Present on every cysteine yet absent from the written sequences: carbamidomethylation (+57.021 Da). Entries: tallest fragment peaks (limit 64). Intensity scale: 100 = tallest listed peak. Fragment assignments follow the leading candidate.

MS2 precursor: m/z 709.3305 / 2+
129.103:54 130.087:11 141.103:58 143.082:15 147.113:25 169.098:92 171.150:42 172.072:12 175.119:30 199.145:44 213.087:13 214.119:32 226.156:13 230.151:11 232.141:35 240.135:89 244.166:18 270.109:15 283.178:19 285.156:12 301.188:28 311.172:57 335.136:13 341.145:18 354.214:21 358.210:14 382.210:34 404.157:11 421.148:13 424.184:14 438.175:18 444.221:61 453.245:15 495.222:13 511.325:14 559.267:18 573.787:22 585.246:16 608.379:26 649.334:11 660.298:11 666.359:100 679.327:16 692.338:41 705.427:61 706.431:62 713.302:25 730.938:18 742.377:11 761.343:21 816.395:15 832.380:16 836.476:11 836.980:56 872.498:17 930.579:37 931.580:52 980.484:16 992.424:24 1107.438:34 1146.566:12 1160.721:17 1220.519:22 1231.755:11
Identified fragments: 147.113 [y1+ +K], 980.484 [y8+], 559.267 [y9++ +H], 172.072 [b1+ +[+43.0058]-Q], 438.175 [b3+ +EH], 585.246 [b4+ +F], 713.302 [b5+ +Q], 129.103 [y1-H2O+], 130.087 [y1-NH3+], 816.395 [y7-NH3+], 421.148 [b3-NH3+]
Likeliest peptide: [+43.0058]-QEHFQPTCSIK 40%
Precursor neutral mass: 1416.646 Da

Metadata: The sample comes from Arabidopsis thaliana. Protein digestion was performed with trypsin. Instrument used: Orbitrap Fusion Lumos. Fragmentation used: HCD.